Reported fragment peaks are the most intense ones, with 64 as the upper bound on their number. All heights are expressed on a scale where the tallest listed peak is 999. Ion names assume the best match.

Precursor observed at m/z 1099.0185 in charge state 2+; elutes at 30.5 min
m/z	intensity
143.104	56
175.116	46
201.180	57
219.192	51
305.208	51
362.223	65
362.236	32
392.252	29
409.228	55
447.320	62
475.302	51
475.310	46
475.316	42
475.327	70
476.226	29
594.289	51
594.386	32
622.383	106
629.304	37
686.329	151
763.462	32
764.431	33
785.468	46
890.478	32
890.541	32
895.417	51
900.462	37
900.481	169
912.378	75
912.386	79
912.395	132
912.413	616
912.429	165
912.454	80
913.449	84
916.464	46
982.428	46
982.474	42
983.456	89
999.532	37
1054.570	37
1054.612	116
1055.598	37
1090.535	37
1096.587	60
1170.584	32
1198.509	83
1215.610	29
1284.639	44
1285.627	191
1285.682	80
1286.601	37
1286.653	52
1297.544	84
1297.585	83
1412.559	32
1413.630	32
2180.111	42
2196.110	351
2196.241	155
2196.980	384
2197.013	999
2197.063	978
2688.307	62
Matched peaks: 2197.063 parent, 1285.627 b9, 900.481 b5, 912.429 y8, 686.329 y6, 622.383 b3, 1198.509 y11, 1297.585 y12, 447.320 a2, 409.228 y3, 305.208 tag ion, 895.417 y8-NH3, 785.468 b4, 175.116 y1, 475.316 b2, 999.532 b6, 1090.535 parent-NH3^2, 629.304 y5, 362.236 b1, 594.386 a3, 1170.584 b8, 1412.559 y13
Suggested sequence: (itraq8)-GLFYDVGNDPEGGYYAR, secure, 99%
Chemical formula: C93[13C]7H141N24[15N]O31
Theoretical neutral mass: 2196.0431 Da
Precursor mass error: -9.4 ppm
Bond coverage: 12 of 16
Order not fixed by the main ion series: G7-N8, P10-E11, G13-Y14, Y15-A16

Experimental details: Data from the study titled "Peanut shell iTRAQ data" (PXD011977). The sample was sourced from Arachis hypogaea. iTRAQ-labelled peptides pooled, fractionated by high-pH (pH 9.8) reversed-phase HPLC on a Prominence system, fractions analysed on a TripleTOF 5600. The digest was prepared with trypsin. MS instrument: TripleTOF 5600.